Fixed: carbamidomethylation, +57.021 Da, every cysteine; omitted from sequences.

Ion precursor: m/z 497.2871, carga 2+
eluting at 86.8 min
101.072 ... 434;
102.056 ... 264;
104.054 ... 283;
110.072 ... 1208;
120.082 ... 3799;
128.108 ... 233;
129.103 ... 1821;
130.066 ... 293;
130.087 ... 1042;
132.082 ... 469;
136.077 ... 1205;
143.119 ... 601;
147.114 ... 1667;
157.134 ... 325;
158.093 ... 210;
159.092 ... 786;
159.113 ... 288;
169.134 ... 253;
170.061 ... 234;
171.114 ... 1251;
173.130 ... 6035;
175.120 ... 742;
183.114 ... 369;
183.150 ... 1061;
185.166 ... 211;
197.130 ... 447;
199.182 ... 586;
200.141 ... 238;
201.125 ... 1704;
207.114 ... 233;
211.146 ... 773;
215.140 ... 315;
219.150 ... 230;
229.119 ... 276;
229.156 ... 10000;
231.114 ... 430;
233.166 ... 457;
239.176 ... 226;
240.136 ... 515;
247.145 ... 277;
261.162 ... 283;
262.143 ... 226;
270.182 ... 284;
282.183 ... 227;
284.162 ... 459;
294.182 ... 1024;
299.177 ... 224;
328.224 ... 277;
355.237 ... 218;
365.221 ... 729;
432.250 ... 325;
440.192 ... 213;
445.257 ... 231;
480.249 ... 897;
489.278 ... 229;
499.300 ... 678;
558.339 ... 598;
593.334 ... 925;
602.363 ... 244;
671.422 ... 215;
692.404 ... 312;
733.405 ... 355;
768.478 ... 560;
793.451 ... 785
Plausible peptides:
* SLTVLN[Deamidated]AFK (prob. 99%)
PTMs: deamidation on N6; Precursor mass error: +5.4 ppm; Intensity explained: 42%; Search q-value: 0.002; Protein match: Small ribosomal subunit protein mS29 (CAALFM_C602370CA, A0A1D8PPW1); Location: 119-127; Taxon: Candida albicans
Interpreted peaks: 120.082 -> Imm-F, 129.103 -> y1-H2O, 130.087 -> y1-NH3, 147.114 -> y1, 173.130 -> a2, 183.114 -> b2-H2O, 201.125 -> b2, 284.162 -> b3-H2O, 294.182 -> y2, 365.221 -> y3, 445.257 -> y8-NH3^2, 480.249 -> y4, 593.334 -> y5, 692.404 -> y6, 793.451 -> y7

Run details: Sample source (organism): Candida albicans. Conditions of this sample: material: isolated mitochondria; extract: FASP trypsin digest. Cleavage enzyme: trypsin. The instrument in this experiment was LTQ Orbitrap Elite; ions were fragmented by HCD.